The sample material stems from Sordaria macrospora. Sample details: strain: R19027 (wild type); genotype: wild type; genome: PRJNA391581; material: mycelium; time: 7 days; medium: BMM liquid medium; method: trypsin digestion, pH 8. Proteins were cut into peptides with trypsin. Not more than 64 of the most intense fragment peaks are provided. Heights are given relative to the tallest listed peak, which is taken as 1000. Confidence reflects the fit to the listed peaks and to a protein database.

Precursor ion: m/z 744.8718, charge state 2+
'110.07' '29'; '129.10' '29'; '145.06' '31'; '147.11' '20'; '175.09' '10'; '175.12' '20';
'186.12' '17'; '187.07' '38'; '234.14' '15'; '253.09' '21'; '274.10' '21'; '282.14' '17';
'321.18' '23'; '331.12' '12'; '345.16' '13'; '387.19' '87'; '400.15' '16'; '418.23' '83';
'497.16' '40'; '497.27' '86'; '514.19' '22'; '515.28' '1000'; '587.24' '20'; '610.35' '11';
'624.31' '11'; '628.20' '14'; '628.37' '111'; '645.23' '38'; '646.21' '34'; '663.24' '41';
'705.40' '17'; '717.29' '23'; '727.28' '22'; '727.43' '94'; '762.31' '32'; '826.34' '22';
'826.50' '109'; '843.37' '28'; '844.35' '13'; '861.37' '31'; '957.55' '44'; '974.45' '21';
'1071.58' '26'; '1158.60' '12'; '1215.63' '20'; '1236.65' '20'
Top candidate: SGEGSNMVVIPPSSK
Certainty: 99%
Cleavages seen: 13 of 14
From protein: VWFA domain-containing protein (SMACR_00467, A0A8S9A381)
Measured neutral mass: 1487.729 Da
Order taken from the database: S1-G2
Marked peaks: y5 515.28, y6 628.37, y8 826.50, y7 727.43, y5-H2O 497.27, y4 418.23, y9 957.55, b7 663.24, b7-H2O 645.23, internal-GE 187.07, b7-NH3 646.21, b8 762.31, b2 145.06, b9 861.37, y1-H2O 129.10, b9-H2O 843.37, y10 1071.58, y3 321.18, b6-H2O 514.19, b3 274.10, b10 974.45, y12 1215.63, y1 147.11, internal-PPS 282.14, b5-H2O 400.15, y2 234.14, internal-NMV 345.16, b9-NH3 844.35, y11 1158.60, b4 331.12, y6-H2O 610.35